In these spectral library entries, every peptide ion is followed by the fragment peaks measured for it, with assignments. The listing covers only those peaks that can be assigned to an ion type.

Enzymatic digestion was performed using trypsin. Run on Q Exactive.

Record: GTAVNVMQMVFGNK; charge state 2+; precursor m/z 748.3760
101.071; 5 (immonium Q)
104.054; 7 (immonium M)
120.082; 23 (immonium F)
129.103; 30 (y1-H2O)
131.082; 7 (a2)
141.066; 39 (b2-H2O)
143.118; 23 (int AV-CO)
147.113; 12 (y1)
159.077; 12 (b2)
171.114; 7 (int AV)
172.072; 2 (int GN)
173.093; 2 (int TA)
186.124; 23 (int VN-CO)
205.098; 2 (int FG)
212.103; 100 (b3-H2O)
214.119; 27 (int VN)
230.114; 21 (b3)
244.129; 6 (y2-NH3)
247.144; 2 (int VF)
260.107; 30 (int MQ)
261.157; 10 (y2)
301.154; 2 (y3-NH3)
301.188; 8 (a4)
313.187; 6 (int VNV)
318.178; 28 (y3)
319.143; 2 (int FGN)
329.183; 4 (b4)
359.175; 15 (int VMQ)
384.225; 3 (int AVNV)
391.148; 18 (int MQM)
425.217; 5 (b5-H2O)
426.199; 12 (b5-NH3)
443.225; 2 (b5)
448.222; 2 (y4-NH3)
465.246; 51 (y4)
473.215; 7 (int NVMQ)
490.215; 9 (int VMQM)
525.270; 4 (b6-NH3)
564.314; 15 (y5)
695.352; 13 (y6)
806.387; 6 (y7-NH3)
823.409; 8 (y7)
954.457; 16 (y8)
1053.526; 8 (y9)
1167.558; 8 (y10)
Confidence: confident